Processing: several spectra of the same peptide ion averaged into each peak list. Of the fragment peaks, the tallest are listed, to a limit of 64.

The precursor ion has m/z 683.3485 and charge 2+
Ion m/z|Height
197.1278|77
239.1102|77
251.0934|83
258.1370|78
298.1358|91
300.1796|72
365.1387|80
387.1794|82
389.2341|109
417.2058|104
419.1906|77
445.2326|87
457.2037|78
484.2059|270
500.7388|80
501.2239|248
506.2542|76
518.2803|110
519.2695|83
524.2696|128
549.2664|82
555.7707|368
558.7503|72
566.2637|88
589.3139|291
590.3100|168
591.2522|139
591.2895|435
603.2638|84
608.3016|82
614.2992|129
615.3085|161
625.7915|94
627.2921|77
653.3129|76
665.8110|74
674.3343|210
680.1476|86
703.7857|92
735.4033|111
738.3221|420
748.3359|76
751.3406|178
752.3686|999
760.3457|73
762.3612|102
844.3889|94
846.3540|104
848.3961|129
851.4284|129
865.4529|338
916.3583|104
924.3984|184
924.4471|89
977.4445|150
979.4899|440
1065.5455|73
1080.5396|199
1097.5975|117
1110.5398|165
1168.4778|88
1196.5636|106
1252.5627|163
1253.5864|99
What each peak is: y3 +IEK 389.23, y4 +E 518.28, y5 +A 589.31, y6 +Y 752.37, y7 +L 865.45, y8 +N 979.49, y9 +T 1080.54, y11 +GD 1252.56, b4 387.18, b5 +N 501.22, b6 +L 614.30, b8 +YA 848.40, b9 +E 977.44, b5-NH3 484.21, b7-NH3 760.35, a3 258.14, p-H2O++ 674.33, y5 isotope 590.31, y11 isotope 1253.59
Putative IDs:
  LGDTNLYAEIEK (prob. 99%)
Modified residues: none
Chemical formula: C60H96N14O22
Explained intensity: 45%
Cleavages seen: 8 of 11

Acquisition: The sample under study is from Zea mays. These are CID spectra.